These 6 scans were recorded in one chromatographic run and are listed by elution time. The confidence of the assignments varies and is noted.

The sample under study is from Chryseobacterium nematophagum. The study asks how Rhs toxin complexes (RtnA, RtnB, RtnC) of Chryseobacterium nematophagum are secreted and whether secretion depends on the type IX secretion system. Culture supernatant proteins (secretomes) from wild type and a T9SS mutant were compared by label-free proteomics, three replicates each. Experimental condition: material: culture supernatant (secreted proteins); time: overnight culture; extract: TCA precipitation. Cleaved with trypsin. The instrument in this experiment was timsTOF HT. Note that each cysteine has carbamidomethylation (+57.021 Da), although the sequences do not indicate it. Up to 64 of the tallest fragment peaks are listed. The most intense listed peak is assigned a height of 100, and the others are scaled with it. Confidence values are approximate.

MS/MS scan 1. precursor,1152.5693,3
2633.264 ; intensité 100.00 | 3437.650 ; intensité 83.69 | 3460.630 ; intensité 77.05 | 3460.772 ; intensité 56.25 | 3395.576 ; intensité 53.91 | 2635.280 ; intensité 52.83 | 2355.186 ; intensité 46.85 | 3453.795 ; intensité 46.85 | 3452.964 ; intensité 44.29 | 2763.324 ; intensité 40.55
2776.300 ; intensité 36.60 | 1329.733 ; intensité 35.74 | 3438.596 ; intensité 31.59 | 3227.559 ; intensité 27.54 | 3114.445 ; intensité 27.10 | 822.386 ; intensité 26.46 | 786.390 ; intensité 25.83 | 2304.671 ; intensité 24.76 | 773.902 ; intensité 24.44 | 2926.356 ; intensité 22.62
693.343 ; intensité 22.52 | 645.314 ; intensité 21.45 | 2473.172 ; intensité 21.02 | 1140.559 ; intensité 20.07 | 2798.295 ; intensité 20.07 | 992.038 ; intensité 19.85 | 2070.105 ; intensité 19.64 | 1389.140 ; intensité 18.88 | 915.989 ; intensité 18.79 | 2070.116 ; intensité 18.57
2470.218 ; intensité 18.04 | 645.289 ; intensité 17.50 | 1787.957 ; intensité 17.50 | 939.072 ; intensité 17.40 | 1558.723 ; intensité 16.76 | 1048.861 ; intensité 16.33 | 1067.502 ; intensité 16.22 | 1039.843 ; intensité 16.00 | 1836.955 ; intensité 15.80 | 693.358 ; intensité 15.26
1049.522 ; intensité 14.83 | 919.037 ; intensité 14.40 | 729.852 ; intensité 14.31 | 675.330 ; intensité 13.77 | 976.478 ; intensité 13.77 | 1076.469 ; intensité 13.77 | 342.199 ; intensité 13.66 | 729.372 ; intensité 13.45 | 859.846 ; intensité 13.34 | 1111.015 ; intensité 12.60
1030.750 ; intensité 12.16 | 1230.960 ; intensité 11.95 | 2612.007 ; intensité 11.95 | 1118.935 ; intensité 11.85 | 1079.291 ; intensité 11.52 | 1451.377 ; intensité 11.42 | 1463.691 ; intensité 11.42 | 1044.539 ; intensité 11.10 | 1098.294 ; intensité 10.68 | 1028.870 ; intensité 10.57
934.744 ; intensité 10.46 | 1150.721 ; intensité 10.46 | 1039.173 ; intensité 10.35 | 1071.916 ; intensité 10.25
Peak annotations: y(26) = 2763.32, y(30) = 3227.56, y(29) = 3114.45, b(7) = 822.39, y(27) = 2926.36, b(6) = 693.34, y(19) 2+ = 992.04, y(20) = 2070.11, b(6)-H2O = 675.33, y(8) = 976.48, b(3) = 342.20, y(27) 2+ = 1463.69
Suggested sequence: DLLSTYEYDGDNSPVIQGSALGALN[Deamidated]GDEKWVK (fair, 65%) / DLLSTYEYDGDNSPVIQ[Deamidated]GSALGALNGDEKWVK (speculative, 5%) / anything else (speculative, 30%)
Observed mass: 3454.686 Da

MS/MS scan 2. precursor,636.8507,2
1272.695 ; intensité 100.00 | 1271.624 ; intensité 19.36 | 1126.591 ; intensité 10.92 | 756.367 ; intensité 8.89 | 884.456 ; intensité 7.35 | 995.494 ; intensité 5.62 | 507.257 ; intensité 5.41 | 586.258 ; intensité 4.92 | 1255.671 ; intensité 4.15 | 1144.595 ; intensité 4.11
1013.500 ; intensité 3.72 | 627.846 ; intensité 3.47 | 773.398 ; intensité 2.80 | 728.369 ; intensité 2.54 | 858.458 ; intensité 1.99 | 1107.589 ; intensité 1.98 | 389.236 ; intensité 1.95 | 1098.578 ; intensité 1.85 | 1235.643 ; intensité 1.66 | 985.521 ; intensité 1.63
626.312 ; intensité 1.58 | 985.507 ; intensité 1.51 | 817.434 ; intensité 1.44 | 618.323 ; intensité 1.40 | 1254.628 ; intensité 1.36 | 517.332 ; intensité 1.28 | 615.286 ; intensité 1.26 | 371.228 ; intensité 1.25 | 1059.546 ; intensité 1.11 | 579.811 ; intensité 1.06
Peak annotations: parent = 1272.70, b(10) = 1126.59, b(7) = 756.37, b(8) = 884.46, b(9)-H2O = 995.49, b(9) 2+ = 507.26, b(5) = 586.26, b(9) = 1013.50, parent-H2O 2+ = 627.85, a(7) = 728.37, y(3) = 389.24, a(9) = 985.51, y(4) = 517.33, y(3)-H2O = 371.23
Suggested sequence: NARQ[Deamidated]DGLKELK (tentative, 50%) / N[Deamidated]ARQDGLKELK (tentative, 40%)
Protein: Ribosome-recycling factor (frr, A0A3M7TGY0)
Residues: 132-142
Observed mass: 1271.687 Da

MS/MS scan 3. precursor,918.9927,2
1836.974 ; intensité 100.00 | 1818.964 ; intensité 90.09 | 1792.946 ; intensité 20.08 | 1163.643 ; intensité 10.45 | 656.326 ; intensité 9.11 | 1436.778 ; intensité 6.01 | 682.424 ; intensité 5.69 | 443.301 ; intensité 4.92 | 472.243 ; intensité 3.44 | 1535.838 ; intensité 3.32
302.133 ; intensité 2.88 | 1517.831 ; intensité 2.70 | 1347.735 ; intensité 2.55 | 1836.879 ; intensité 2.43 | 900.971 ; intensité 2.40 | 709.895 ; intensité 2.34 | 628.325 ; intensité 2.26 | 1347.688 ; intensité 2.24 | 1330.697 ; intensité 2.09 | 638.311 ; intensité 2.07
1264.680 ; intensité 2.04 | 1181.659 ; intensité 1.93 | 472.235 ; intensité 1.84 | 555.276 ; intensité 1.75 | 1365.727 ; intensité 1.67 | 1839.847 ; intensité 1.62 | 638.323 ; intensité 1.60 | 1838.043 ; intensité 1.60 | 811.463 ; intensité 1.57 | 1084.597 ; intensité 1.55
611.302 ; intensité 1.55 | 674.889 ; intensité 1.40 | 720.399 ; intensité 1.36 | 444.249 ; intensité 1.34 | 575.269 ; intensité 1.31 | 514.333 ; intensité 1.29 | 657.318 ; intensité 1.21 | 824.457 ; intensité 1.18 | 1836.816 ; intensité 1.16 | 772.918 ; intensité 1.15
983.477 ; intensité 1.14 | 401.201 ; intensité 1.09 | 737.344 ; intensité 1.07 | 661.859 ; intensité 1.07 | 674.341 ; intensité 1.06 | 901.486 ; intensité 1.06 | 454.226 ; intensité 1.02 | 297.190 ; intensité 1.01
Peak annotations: parent = 1836.97, y(12)-H2O = 1163.64, b(7) = 656.33, y(15) = 1436.78, y(7) = 682.42, y(4) = 443.30, b(5) = 472.24, y(16) = 1535.84, b(3) = 302.13, y(16)-H2O = 1517.83, y(14)-H2O = 1347.74, y(15)-H2O 2+ = 709.90, a(7) = 628.33, b(7)-H2O = 638.31, y(13) = 1264.68, y(12) = 1181.66, b(6)-H2O = 555.28, y(14) = 1365.73, y(8) = 811.46, y(11) = 1084.60, y(5) = 514.33, b(4) = 401.20, b(5)-H2O = 454.23, internal PAK = 297.19
Suggested sequence: TAEVATT[Dehydrated]PATTEPAAPAKK (tentative, 60%) / TAEVAT[Dehydrated]TPATTEPAAPAKK (speculative, 25%) / anything else (speculative, 15%)
Protein: DUF1573 domain-containing protein (D1632_06425, A0A3M7LBB2)
Residues: 123-141
Observed mass: 1835.971 Da

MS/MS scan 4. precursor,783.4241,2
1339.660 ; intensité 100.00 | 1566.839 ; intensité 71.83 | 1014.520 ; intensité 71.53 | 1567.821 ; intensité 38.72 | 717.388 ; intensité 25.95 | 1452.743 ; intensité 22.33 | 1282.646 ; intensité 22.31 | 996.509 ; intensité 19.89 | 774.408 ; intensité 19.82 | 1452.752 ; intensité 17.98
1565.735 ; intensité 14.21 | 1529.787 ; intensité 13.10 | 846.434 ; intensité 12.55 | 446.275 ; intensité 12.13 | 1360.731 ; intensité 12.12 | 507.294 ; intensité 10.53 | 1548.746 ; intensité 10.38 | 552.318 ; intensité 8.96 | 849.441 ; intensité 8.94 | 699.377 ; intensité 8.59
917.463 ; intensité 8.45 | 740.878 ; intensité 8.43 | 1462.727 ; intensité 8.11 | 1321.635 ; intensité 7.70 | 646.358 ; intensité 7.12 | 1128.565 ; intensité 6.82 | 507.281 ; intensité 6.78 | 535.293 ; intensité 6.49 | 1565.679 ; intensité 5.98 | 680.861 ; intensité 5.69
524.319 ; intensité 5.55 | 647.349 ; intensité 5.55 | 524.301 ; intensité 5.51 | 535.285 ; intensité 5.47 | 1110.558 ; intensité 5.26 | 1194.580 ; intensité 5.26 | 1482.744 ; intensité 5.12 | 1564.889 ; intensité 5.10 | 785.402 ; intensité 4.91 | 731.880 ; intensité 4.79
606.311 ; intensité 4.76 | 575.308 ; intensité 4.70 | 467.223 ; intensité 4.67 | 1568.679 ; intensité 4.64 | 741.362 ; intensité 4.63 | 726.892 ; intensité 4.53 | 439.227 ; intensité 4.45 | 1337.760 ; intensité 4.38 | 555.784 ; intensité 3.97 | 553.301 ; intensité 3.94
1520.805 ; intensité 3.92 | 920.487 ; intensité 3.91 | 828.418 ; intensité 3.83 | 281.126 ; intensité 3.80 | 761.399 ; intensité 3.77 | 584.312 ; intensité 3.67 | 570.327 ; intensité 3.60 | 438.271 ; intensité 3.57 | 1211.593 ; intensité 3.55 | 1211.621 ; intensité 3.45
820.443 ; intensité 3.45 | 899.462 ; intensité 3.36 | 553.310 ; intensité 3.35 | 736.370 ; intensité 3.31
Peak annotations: y(14) = 1339.66, y(10) = 1014.52, y(7) = 717.39, y(15) = 1452.74, y(13) = 1282.65, y(10)-H2O = 996.51, parent-H2O 2+ = 774.41, y(8) = 846.43, y(4) = 446.28, b(6) = 552.32, b(9) = 849.44, y(7)-H2O = 699.38, y(9) = 917.46, y(14)-H2O = 1321.64, y(6) = 646.36, y(11) = 1128.57, a(6) = 524.32, b(6)-NH3 = 535.29, y(11)-H2O = 1110.56, y(12)-NH3 = 1194.58, y(12) 2+ = 606.31, y(5) = 575.31, y(11)-H2O 2+ = 555.78, b(10) = 920.49, y(8)-H2O = 828.42, b(5) = 438.27, y(12) = 1211.59, y(9)-H2O = 899.46
Suggested sequence: LIGAT[Dehydrated]NPAEAAEGTIR (good, 85%) / anything else (speculative, 15%)
Mods: dehydration on T5
Molecular formula: C67H112N20O23
Calculated monoisotopic mass: 1564.8209 Da
Backbone bonds with an ion: 12 of 15
Protein: Nucleoside diphosphate kinase (ndk, A0A3M7TFE8)
Residues: 88-103
Observed mass: 1564.834 Da

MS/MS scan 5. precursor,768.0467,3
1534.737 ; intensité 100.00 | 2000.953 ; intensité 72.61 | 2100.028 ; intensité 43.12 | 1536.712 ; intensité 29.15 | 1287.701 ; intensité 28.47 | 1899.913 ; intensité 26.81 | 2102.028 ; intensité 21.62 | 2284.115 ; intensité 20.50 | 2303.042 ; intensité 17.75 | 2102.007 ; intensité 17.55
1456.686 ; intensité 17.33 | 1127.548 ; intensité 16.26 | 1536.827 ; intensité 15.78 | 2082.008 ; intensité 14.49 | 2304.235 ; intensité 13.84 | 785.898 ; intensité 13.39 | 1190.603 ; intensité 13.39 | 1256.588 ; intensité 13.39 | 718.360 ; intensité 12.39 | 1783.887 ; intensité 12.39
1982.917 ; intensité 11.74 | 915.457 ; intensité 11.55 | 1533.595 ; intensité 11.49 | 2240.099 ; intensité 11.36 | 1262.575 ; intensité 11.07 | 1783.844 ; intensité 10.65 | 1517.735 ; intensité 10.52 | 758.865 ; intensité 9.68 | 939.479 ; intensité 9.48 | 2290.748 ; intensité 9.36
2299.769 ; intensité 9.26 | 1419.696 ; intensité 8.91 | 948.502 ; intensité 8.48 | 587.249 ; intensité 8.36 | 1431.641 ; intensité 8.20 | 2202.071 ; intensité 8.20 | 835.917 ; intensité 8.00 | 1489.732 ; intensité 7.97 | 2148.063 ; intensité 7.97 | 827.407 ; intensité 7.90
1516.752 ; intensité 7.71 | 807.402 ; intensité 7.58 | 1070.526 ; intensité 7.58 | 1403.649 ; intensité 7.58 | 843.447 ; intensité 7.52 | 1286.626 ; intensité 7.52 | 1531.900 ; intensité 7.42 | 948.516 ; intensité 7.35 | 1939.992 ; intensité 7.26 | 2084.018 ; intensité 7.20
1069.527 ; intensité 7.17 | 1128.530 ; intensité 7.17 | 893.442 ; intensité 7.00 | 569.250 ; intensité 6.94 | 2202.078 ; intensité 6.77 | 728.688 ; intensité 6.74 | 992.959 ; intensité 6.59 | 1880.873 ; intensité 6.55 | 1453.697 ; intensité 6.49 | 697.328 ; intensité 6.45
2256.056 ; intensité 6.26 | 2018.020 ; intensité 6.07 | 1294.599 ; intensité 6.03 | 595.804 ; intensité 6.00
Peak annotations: y(18) = 2000.95, y(19) = 2100.03, y(17) = 1899.91, y(13) = 1456.69, y(10) = 1127.55, y(19)-H2O = 2082.01, y(11) = 1256.59, y(18)-H2O = 1982.92, b(9)-H2O = 915.46, y(8) = 939.48, y(15) 2+ = 835.92, y(15)-NH3 2+ = 827.41, y(9) = 1070.53
Suggested sequence: TTVTDNTLSLQ[Deamidated]GMEVSM[Oxidation]TTKK (good, 85%) / anything else (speculative, 15%)
Mods: deamidation on Q11 and oxidation on M17
Molecular formula: C94H164N24O38S2
Calculated monoisotopic mass: 2301.1080 Da
Backbone bonds with an ion: 9 of 20
Observed mass: 2301.118 Da

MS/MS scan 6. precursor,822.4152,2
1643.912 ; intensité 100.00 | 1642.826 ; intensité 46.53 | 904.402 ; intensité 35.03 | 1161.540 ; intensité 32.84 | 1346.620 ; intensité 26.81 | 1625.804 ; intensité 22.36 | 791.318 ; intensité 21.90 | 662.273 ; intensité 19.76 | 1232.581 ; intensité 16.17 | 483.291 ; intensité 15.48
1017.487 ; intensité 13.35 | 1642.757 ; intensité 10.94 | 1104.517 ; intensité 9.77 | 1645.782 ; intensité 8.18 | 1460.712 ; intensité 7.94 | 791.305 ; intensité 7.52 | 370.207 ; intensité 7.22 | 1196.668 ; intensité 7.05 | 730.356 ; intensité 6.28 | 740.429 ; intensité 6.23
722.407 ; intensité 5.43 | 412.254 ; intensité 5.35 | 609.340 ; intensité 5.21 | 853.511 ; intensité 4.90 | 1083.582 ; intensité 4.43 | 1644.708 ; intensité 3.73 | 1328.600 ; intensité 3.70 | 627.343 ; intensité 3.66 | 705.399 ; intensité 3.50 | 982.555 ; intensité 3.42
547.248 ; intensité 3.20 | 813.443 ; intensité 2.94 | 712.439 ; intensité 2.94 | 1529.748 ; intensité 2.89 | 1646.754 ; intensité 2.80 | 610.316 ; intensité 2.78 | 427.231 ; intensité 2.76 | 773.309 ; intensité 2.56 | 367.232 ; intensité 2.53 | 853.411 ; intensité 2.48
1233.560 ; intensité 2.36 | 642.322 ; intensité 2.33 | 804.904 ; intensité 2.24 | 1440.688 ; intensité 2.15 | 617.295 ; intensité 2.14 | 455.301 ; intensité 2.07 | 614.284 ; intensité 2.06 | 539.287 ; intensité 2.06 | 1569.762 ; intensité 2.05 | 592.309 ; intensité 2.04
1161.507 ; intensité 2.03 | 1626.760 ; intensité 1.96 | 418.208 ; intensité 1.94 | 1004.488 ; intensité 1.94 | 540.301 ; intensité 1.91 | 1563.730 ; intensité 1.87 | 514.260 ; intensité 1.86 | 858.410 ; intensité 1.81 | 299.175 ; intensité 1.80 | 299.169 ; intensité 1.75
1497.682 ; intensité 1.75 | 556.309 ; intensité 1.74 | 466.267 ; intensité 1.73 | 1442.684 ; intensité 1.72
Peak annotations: y(7) = 904.40, y(10) = 1161.54, y(12) = 1346.62, y(6) = 791.32, y(5) = 662.27, y(11) = 1232.58, b(5) = 483.29, y(8) = 1017.49, y(9) = 1104.52, internal AINA = 370.21, y(13) 2+ = 730.36, b(8) = 740.43, b(4) = 412.25, b(7)-H2O = 609.34, b(9) = 853.51, y(12)-H2O = 1328.60, b(7) = 627.34, b(10) = 982.56, y(4) = 547.25, a(8) = 712.44, b(7)-NH3 = 610.32, y(6)-H2O = 773.31, a(5) = 455.30, y(3) = 418.21, b(5)-NH3 = 466.27, y(13)-NH3 = 1442.68
Suggested sequence: LAINAGSILEDENQ[Deamidated]R (fair, 70%) / LAINAGSILEDEN[Deamidated]QR (speculative, 25%)
Observed mass: 1642.816 Da